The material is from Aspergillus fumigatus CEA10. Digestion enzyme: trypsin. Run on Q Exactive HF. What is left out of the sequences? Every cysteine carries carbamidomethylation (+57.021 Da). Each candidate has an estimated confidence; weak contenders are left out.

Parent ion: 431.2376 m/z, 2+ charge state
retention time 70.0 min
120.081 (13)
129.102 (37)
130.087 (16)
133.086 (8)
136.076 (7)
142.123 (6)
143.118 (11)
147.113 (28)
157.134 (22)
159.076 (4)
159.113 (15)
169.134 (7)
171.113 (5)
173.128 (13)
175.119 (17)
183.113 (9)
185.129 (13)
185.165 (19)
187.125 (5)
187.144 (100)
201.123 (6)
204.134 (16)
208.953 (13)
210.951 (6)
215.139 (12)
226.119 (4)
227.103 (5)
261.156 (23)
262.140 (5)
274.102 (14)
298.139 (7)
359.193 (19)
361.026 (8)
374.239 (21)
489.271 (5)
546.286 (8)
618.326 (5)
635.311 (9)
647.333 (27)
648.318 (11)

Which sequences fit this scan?
TLTGDLGGK
Probability: 0.99
Alternative assignments: none close

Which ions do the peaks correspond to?
129.102 (y1-H2O); 130.087 (y1-NH3); 143.118 (int LG-CO); 147.113 (y1); 159.076 (int TG); 171.113 (int LG); 187.144 (a2); 204.134 (y2); 215.139 (b2); 261.156 (y3); 274.102 (int TGD); 374.239 (y4); 489.271 (y5); 546.286 (y6); 647.333 (y7)